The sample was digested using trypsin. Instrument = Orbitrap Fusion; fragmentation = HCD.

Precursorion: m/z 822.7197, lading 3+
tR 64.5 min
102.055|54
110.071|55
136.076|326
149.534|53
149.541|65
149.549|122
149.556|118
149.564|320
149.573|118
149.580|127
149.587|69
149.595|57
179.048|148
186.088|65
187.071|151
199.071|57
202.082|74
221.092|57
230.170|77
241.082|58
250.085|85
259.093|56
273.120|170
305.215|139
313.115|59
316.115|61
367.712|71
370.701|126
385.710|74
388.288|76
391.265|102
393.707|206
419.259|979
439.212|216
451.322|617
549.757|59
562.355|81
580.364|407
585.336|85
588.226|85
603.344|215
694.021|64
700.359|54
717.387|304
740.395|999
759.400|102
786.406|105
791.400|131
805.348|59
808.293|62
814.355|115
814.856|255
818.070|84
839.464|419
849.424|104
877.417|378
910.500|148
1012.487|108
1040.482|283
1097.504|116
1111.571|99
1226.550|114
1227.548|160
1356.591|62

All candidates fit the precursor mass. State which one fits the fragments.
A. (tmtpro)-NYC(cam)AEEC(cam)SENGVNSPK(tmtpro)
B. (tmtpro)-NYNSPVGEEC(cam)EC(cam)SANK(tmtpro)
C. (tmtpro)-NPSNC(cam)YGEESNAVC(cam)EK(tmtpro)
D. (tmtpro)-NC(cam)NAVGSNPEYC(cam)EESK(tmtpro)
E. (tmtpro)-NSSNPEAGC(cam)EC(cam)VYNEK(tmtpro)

Answer: C ((tmtpro)-NPSNC(cam)YGEESNAVC(cam)EK(tmtpro)). The b and y ion matches total 2 for A, 3 for B, 14 for C, 2 for D and 3 for E.

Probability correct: 99%
What each peak is: 102.055 -> E immonium | 136.076 -> Y immonium | 186.088 -> int(NA) | 187.071 -> int(GE) | 202.082 -> int(SN) | 221.092 -> int(YG) | 241.082 -> int(EE-H2O) | 259.093 -> int(EE) | 273.120 -> int(SNA) | 305.215 -> intact tag | 316.115 -> int(GEE) | 370.701 -> y(3)²⁺ | 391.265 -> a(1) | 419.259 -> b(1) | 451.322 -> y(1) | 562.355 -> y(2)-H2O | 580.364 -> y(2) | 585.336 -> b(3)-H2O | 603.344 -> b(3) | 700.359 -> b(4)-NH3 | 717.387 -> b(4) | 740.395 -> y(3) | 839.464 -> y(4) | 849.424 -> a(5) | 877.417 -> b(5) | 910.500 -> y(5) | 1012.487 -> a(6) | 1040.482 -> b(6) | 1097.504 -> b(7) | 1111.571 -> y(7) | 1226.550 -> b(8) | 1227.548 -> b(8) isotope